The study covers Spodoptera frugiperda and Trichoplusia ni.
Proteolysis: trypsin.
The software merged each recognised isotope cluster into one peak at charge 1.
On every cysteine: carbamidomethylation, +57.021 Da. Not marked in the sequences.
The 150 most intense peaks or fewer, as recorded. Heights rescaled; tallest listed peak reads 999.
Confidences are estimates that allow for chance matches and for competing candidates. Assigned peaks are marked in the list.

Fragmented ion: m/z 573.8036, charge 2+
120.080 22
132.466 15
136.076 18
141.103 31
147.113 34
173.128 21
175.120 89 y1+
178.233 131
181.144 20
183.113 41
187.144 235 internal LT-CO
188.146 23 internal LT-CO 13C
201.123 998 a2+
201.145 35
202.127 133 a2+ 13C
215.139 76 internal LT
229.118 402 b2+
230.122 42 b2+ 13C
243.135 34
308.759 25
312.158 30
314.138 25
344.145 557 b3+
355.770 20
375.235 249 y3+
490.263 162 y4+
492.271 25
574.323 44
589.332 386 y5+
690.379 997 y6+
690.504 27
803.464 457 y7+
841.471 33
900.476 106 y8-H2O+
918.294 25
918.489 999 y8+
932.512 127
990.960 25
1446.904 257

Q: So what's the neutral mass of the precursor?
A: In daltons, 1145.593, from (m/z − 1.00728) × 2.

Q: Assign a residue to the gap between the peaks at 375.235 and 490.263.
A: Measured gap 115.028 versus residue mass 115.027: a match to aspartate (D).

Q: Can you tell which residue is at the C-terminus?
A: That is arginine (R).

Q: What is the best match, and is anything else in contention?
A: DLDLTVDSLR [high]

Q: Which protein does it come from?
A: Dedicator of cytokinesis protein 3 isoform X1 (LOC118262119, A0A9R0CTU7, Spodoptera frugiperda), residues 1820 to 1829; the same sequence is also encoded elsewhere (other genes: 3).

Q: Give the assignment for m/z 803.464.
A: At m/z 803.464 the ion is y7+, which denotes the last 7 residues (LTVDSLR), charge 1+.